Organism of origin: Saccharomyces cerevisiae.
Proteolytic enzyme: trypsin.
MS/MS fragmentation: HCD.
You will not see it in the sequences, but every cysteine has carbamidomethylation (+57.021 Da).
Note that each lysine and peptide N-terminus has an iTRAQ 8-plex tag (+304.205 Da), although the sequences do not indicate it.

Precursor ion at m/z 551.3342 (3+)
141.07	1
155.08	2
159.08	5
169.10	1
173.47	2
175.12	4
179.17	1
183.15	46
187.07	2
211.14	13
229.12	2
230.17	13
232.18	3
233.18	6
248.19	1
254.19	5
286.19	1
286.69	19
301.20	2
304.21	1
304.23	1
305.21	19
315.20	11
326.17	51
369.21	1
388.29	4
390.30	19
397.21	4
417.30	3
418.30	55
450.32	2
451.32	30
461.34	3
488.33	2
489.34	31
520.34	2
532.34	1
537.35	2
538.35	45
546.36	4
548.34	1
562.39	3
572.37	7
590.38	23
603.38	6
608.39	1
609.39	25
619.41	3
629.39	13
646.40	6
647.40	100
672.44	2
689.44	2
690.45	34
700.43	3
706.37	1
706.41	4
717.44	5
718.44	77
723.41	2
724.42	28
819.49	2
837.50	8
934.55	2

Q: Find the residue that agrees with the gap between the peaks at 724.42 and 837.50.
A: The separation is 113.08, consistent with leucine or isoleucine (L/I) at residue mass 113.08.

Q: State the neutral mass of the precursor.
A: A neutral mass of 1650.981 Da follows from (m/z − 1.00728) × 3.

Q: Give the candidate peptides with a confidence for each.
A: LATGAPLDASK (99%)

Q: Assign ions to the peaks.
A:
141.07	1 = internal-TG-H2O
155.08	2 = unassigned
159.08	5 = internal-TG
169.10	1 = internal-AP
173.47	2 = unassigned
175.12	4 = unassigned
179.17	1 = unassigned
183.15	46 = internal-PL-CO
187.07	2 = internal-DA
211.14	13 = internal-PL
229.12	2 = internal-LD
230.17	13 = unassigned
232.18	3 = unassigned
233.18	6 = unassigned
248.19	1 = unassigned
254.19	5 = unassigned
286.19	1 = unassigned
286.69	19 = unassigned
301.20	2 = unassigned
304.21	1 = unassigned
304.23	1 = unassigned
305.21	19 = tag ion
315.20	11 = unassigned
326.17	51 = internal-PLD
369.21	1 = unassigned
388.29	4 = unassigned
390.30	19 = a1
397.21	4 = internal-APLD
417.30	3 = unassigned
418.30	55 = b1
450.32	2 = unassigned
451.32	30 = y1
461.34	3 = a2
488.33	2 = unassigned
489.34	31 = b2
520.34	2 = y2-H2O
532.34	1 = unassigned
537.35	2 = unassigned
538.35	45 = y2
546.36	4 = unassigned
548.34	1 = unassigned
562.39	3 = a3
572.37	7 = b3-H2O
590.38	23 = b3
603.38	6 = unassigned
608.39	1 = unassigned
609.39	25 = y3
619.41	3 = a4
629.39	13 = b4-H2O
646.40	6 = unassigned
647.40	100 = b4
672.44	2 = unassigned
689.44	2 = unassigned
690.45	34 = a5
700.43	3 = b5-H2O
706.37	1 = unassigned
706.41	4 = y4-H2O
717.44	5 = unassigned
718.44	77 = b5
723.41	2 = unassigned
724.42	28 = y4
819.49	2 = y5-H2O
837.50	8 = y5
934.55	2 = y6